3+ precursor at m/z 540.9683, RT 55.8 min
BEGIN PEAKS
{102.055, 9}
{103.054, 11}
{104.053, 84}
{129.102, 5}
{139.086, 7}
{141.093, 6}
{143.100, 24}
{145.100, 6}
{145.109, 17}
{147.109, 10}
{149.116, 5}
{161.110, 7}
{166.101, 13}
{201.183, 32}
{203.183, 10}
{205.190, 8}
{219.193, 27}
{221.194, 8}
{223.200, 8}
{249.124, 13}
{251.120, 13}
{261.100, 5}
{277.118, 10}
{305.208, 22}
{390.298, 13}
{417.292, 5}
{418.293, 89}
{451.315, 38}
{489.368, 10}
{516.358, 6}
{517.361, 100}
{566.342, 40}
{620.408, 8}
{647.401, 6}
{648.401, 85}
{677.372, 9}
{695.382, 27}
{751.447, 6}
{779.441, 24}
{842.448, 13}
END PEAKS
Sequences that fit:
  (+304.21)-LVMMFEDK(+304.21) | 99%
Mods: an iTRAQ 8-plex tag on the N-terminus and an iTRAQ 8-plex tag on K8
Calculated mass: 1619.8876 Da
Bond coverage: 7 of 7
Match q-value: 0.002
Protein match: Allograft inflammatory factor-1 (A0A0P0HGN3)
Location: 120-127
Residues whose order the peaks leave open: none
Identified fragments:
- 102.055: imm E
- 104.053: imm M
- 249.124: FE-CO internal
- 277.118: FE internal
- 305.208: intact tag
- 390.298: a1
- 418.293: b1
- 451.315: y1
- 489.368: a2
- 517.361: b2
- 566.342: y2
- 620.408: a3
- 648.401: b3
- 677.372: y3-H2O
- 695.382: y3
- 751.447: a4
- 779.441: b4
- 842.448: y4

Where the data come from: The peptides come from proteins digested with trypsin. Data acquired on Q Exactive.